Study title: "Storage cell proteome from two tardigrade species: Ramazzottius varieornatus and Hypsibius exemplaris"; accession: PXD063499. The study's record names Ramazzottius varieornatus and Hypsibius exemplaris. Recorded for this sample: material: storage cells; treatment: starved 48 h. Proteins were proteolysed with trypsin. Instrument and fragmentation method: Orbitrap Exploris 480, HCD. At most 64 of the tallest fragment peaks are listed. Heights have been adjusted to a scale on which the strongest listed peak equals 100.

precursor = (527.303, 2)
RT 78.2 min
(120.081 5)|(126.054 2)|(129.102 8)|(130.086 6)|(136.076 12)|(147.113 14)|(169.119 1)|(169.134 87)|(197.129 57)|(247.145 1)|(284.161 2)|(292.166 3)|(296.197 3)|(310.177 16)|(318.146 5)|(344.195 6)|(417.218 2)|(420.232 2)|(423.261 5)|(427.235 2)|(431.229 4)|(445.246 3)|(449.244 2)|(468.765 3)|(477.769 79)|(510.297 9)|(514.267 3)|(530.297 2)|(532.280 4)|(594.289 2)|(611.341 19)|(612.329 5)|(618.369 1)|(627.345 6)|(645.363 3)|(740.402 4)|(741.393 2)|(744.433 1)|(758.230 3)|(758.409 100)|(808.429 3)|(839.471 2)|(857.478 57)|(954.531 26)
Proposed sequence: VPVFTSLYK
Estimated probability: 99%
Alternative assignments: none in contention
Modified residues: none | Formula: C52H80N10O13 | Monoisotopic mass: 1052.5906 Da | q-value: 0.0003 | From protein: 40S ribosomal protein S7 (RvY_18605-1, A0A1D1W6E3)
Explained peaks:
147.113 → y1+
310.177 → y2+
423.261 → y3+
510.297 → y4+
611.341 → y5+
758.409 → y6+
857.478 → y7+
954.531 → y8+
477.769 → y8++
197.129 → b2+
296.197 → b3+
744.433 → b7+
129.102 → y1-H2O+
130.086 → y1-NH3+
292.166 → y2-H2O+
740.402 → y6-H2O+
839.471 → y7-H2O+
468.765 → y8-H2O++
169.134 → a2+
247.145 → internal VF
344.195 → internal PVF
445.246 → internal PVFT
532.280 → internal PVFTS
645.363 → internal PVFTSL
120.081 → imm. F
136.076 → imm. Y